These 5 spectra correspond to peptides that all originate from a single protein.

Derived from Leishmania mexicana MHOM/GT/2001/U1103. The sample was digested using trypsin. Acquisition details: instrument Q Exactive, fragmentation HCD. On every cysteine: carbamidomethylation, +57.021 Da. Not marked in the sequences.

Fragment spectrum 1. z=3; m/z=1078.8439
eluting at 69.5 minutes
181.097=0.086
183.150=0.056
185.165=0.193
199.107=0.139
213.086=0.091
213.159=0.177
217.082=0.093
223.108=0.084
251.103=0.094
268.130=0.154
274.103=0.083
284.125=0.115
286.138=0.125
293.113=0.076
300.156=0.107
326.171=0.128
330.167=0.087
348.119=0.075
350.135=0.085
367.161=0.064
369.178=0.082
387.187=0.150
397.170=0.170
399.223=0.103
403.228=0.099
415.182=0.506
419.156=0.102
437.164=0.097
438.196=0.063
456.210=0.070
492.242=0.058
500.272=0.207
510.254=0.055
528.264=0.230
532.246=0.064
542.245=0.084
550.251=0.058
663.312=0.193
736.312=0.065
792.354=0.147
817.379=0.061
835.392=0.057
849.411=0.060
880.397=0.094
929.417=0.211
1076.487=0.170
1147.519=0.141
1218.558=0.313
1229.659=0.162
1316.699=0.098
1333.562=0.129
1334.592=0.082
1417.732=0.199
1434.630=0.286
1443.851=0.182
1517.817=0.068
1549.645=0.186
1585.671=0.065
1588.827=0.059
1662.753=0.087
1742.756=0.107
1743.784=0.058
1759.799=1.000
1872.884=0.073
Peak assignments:
y3 +VER	403.228
y5 +ME	663.312
y6 +E	792.354
y7 +H	929.417
y8 +F	1076.487
y9 +A	1147.519
y10 +A	1218.558
y11 +D	1333.562
y12 +T	1434.630
y13 +D	1549.645
y14 +L	1662.753
y15 +P	1759.799
y15++	880.397
y16 +L	1872.884
b2 +VL	213.159
b4 +AD	399.223
b8	835.392
y7-H2O++	456.210
y15-NH3	1742.756
b8-H2O	817.379
a2	185.165
int PT-H2O	181.097
int PT	199.107
int SE	217.082
int SY-CO	223.108
int SY	251.103
int PTS-H2O	268.130
int ADS	274.103
int PTS	286.138
int YE	293.113
int LAD	300.156
int PLD	326.171
int SEL	330.167
int YEG	350.135
int LADS	387.187
int PTSE	415.182
int ADSY	437.164
int PTSEL	528.264
int PLDTD	542.245
Assignment: VLADSYEGIPTSELPLDTDAAFHEMEVER, confident

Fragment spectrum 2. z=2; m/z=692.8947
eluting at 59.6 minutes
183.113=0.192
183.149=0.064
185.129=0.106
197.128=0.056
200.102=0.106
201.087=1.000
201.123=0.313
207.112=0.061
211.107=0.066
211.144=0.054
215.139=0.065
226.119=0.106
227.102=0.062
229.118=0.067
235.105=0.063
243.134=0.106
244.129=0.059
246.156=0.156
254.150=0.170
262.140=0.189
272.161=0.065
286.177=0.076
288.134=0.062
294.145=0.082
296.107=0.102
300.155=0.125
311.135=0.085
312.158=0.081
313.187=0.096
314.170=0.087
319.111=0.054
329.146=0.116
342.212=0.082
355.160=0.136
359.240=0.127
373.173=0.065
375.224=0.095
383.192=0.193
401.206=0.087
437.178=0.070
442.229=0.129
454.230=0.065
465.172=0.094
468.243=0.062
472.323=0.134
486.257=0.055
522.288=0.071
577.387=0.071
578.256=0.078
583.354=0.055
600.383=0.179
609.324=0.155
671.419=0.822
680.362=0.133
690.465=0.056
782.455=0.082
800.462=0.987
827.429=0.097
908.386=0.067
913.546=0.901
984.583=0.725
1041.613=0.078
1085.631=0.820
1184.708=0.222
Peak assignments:
y2 +AR	246.156
y3 +L	359.240
y4 +L	472.323
y5 +Q	600.383
y6 +A	671.419
y7 +E	800.462
y8 +L	913.546
y9 +A	984.583
y10 +T	1085.631
y11 +V	1184.708
b2 +AE	201.087
b3 +V	300.155
b4 +T	401.206
y3-NH3	342.212
y5-NH3	583.354
y7-H2O	782.455
b4-H2O	383.192
b5-H2O	454.230
a3	272.161
int VT-H2O	183.113
int AL	185.129
int AQ	200.102
int VT	201.123
int EV-H2O	211.107
int LE-CO	215.139
int EV	229.118
int LE	243.134
int TAL	286.177
int EAQ-H2O	311.135
int AQL	313.187
int ALE	314.170
int EAQ	329.146
int LEAQ	442.229
Assignment: AEVTALEAQLLAR, confident

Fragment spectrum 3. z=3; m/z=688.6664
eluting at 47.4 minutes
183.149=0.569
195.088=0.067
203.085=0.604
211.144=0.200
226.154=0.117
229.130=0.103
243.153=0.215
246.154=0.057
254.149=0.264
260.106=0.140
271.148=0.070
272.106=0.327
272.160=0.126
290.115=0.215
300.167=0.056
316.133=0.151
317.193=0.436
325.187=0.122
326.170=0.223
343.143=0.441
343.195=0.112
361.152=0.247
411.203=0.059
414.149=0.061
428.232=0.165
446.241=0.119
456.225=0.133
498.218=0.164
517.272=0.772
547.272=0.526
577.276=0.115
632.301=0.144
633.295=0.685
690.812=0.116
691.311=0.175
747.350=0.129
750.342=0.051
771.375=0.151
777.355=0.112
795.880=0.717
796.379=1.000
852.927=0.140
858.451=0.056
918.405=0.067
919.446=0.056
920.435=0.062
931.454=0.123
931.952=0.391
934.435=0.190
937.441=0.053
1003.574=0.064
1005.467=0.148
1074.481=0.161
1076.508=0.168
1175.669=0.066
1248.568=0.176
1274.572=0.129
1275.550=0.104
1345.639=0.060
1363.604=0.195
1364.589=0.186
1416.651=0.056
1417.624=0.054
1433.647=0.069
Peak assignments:
y2 +AR	246.154
y3 +A	317.193
y4 +E	446.241
y5 +A	517.272
y6 +D	632.301
y10++	547.272
y12++ +GD	633.295
y13++ +D	690.812
y14++ +L	747.350
y15++ +P	795.880
y18++ +GTL	931.454
b2 +AM	203.085
b3 +G	260.106
b4 +T	361.152
y2-NH3	229.130
y3-NH3	300.167
y7-NH3	771.375
y8-NH3	934.435
y9-NH3	1005.467
y10-NH3	1076.508
y12-NH3	1248.568
b4-H2O	343.143
b5-H2O	456.225
int LP-CO	183.149
int LP	211.144
int GTL-H2O	254.149
int MGT-H2O	272.106
int GTL	272.160
int MGT	290.115
int PLD	326.170
int PLDGD	498.218
y13++ iso1	691.311
y15++ iso1	796.379
Assignment: AMGTLPLDGDAAYRDAEAAR, confident

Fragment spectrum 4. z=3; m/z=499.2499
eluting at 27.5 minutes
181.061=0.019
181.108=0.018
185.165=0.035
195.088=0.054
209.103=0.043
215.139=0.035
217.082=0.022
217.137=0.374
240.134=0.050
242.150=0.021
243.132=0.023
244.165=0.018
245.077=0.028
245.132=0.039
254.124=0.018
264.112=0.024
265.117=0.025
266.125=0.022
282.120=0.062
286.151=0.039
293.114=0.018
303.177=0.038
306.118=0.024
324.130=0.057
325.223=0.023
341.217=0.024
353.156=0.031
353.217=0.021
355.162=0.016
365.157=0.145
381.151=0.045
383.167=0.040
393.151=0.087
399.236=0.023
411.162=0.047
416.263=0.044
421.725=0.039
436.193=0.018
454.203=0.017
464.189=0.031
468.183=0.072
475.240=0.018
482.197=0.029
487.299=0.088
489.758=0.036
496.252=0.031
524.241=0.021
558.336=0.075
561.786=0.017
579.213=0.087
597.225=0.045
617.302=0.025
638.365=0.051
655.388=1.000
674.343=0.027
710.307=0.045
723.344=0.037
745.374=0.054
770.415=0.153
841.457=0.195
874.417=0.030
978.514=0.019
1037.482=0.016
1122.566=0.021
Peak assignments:
y2 +QR	303.177
y3 +L	416.263
y4 +A	487.299
y5 +A	558.336
y6 +P	655.388
y7 +D	770.415
y8 +A	841.457
y9 +H	978.514
y9++	489.758
y11 +SG	1122.566
y11++	561.786
b2 +ML	245.132
y2-NH3	286.151
y3-NH3	399.236
y6-NH3	638.365
y12-H2O++	617.302
y13-NH3++	674.343
a2	217.137
int HA-CO	181.108
int GH	195.088
int HA	209.103
int LE-CO	215.139
int ES	217.082
int PAA	240.134
int LQ	242.150
int LE	243.132
int SGH-H2O	264.112
int GHA	266.125
int SGH	282.120
int HAD	324.130
int SGHA	353.156
int PAAL	353.217
int ADPA	355.162
int GHAD	381.151
int ESGH	411.162
Assignment: MLESGHADPAALQR, confident

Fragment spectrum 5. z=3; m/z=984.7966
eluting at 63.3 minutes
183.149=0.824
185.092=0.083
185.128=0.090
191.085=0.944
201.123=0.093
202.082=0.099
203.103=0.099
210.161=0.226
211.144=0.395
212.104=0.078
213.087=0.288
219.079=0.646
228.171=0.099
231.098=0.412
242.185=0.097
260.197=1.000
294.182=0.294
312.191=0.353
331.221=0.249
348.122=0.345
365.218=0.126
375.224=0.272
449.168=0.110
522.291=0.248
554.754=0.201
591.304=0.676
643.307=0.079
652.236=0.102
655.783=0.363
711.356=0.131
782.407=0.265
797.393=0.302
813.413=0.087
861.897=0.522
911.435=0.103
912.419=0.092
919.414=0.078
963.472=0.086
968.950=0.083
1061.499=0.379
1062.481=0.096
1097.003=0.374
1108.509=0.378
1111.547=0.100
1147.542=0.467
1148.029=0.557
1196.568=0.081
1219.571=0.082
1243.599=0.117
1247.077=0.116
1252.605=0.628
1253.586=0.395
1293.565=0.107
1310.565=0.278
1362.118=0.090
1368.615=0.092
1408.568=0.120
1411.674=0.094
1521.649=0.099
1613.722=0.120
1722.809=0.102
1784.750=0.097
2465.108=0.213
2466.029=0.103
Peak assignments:
y2 +RR	331.221
y4 +ME	591.304
y9	1108.509
y9++	554.754
y11 +SD	1310.565
y11++	655.783
y15	1722.809
y15++	861.897
y16++ +D	919.414
y17++ +V	968.950
y19++ +GQ	1061.499
y20++ +A	1097.003
y21++ +T	1147.542
y23++ +PL	1252.605
b2 +SM	219.079
b3 +E	348.122
b4 +T	449.168
y12-NH3	1408.568
y13-NH3	1521.649
y23-H2O++	1243.599
a2	191.085
int PL-CO	183.149
int AL	185.128
int ET-CO	203.103
int PL	211.144
int ET-H2O	213.087
int ET	231.098
int TPL-H2O	294.182
int TPL	312.191
Assignment: SMETPLTAGQVDALLDSDTETADMERR, probable

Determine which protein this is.
Calpain-like cysteine peptidase (LMXM_27_0510, E9AYV2).